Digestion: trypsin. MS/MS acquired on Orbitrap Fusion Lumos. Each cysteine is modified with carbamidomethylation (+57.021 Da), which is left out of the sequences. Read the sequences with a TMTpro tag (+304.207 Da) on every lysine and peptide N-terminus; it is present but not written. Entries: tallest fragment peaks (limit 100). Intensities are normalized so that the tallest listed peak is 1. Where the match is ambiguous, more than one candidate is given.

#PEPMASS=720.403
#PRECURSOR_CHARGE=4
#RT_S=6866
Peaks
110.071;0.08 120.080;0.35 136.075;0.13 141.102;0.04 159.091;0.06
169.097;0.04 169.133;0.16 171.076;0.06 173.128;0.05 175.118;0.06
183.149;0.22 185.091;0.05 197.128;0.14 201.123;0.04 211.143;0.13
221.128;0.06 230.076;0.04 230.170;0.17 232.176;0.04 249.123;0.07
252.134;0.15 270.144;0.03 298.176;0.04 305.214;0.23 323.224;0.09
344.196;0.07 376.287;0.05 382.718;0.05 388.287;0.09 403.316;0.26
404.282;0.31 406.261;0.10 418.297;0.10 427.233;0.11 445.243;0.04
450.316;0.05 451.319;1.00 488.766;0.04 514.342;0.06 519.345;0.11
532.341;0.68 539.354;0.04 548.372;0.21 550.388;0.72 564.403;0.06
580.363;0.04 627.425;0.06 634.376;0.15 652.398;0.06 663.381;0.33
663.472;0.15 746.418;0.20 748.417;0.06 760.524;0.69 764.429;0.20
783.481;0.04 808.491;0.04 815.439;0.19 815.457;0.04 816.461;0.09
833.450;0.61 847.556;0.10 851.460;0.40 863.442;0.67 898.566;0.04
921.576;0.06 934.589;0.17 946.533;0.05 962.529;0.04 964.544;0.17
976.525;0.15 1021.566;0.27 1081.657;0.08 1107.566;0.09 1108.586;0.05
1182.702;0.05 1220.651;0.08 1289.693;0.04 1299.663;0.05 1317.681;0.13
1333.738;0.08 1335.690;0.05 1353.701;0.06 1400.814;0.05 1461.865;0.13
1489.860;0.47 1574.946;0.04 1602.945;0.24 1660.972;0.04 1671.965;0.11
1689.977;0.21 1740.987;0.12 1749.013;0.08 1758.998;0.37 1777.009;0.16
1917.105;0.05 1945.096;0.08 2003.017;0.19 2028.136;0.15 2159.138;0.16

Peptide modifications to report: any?
No, none.

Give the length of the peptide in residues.
22 residues long.

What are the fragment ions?
m/z 451.32: y1
m/z 550.39: y2
m/z 663.47: y3
m/z 760.52: y4
m/z 847.56: y5
m/z 934.59: y6
m/z 1081.66: y7
m/z 1182.70: y8
m/z 2028.14: y17
m/z 404.28: b1
m/z 532.34: b2
m/z 663.38: b3
m/z 764.43: b4
m/z 851.46: b5
m/z 964.54: b6
m/z 1021.57: b7
m/z 1353.70: b11
m/z 746.42: b4-H2O
m/z 833.45: b5-H2O
m/z 946.53: b6-H2O
m/z 1335.69: b11-H2O
m/z 376.29: a1
m/z 169.13: internal PV-CO
m/z 173.13: internal SL-CO
m/z 183.15: internal PI-CO
m/z 185.09: internal SP
m/z 197.13: internal PV
m/z 201.12: internal SL
m/z 211.14: internal PI
m/z 221.13: internal FT-CO
m/z 249.12: internal FT
m/z 298.18: internal SPI
m/z 344.20: internal PVF
m/z 445.24: internal PVFT
m/z 120.08: imm F
m/z 305.21: intact tag

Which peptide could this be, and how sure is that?
  VQMTSLGSTGSPVFTFSSPIVK (confidence 99%)

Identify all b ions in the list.
b1, b2, b3, b4, b5, b6, b7 and b11.

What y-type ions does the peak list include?
y1, y2, y3, y4, y5, y6, y7, y8 and y17.

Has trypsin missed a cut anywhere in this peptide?
Missed cleavages: none.

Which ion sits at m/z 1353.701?
That peak, m/z 1353.701, is b11: the first 11 residues (VQMTSLGSTGS), charge 1+.